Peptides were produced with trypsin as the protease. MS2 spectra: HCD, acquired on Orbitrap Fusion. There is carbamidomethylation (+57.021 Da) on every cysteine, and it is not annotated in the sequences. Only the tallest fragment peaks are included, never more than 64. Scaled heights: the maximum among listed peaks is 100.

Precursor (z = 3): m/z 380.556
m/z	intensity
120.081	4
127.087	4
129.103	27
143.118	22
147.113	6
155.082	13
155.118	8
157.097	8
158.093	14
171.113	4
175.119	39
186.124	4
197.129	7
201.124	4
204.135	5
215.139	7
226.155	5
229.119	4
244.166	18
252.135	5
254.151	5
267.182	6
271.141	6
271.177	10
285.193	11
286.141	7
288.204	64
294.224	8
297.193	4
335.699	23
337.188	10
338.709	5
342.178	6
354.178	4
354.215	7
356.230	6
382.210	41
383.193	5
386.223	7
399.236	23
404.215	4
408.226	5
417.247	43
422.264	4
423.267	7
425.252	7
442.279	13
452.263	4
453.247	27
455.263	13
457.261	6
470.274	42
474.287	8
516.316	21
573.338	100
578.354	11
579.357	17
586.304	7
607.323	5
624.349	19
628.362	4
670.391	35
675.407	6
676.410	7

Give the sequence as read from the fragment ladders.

Taking the precursor at m/z 380.556 with its charge of 3+, we get a neutral mass of 1138.646 Da.

y series, C-terminal residue first, counted from water plus a proton (19.018):
y1 175.119: +156.101 = R
y2 288.204: +113.085 = L/I
y3 417.247: +129.043 = E
y4 516.316: +99.069 = V
y5 573.338: +57.022 = G
y6 670.391: +97.053 = P
Subtracting the last y ion from MH+: 469.26 = residues left unassigned

Here is the b series, read from the N-terminus and starting from a proton (1.007):
b2 186.124: +185.117 = a gap (could be G + K, in either order)
b3 285.193: +99.069 = V
b4 399.236: +114.043 = N
b5 470.274: +71.038 = A
b7 624.349: +154.075 = a gap (could be G + P, in either order)

What the steps support is (185.117 Da)VNAPGVELR; they leave the rest open. Any L could be I.

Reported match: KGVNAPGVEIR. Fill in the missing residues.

185.117: KG, 185.116 by calculation
Whole peptide: calculated 1138.646 Da, measured 1138.646.

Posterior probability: 0.99
Ion assignments:
127.087: internal PG-CO
129.103: internal GV-CO
155.082: internal PG
157.097: internal GV
158.093: y1-NH3
175.119: y1
186.124: b2
201.124: internal VE-CO
229.119: internal VE
254.151: internal PGV
267.182: b3-H2O
271.141: internal GVN
271.177: y2-NH3
285.193: b3
286.141: internal GVE
288.204: y2
335.699: y6++
342.178: internal GVNA
382.210: b4-NH3
383.193: internal PGVE
399.236: b4
417.247: y3
442.279: a5
452.263: b5-H2O
453.247: b5-NH3
470.274: b5
516.316: y4
573.338: y5
607.323: b7-NH3
624.349: b7
670.391: y6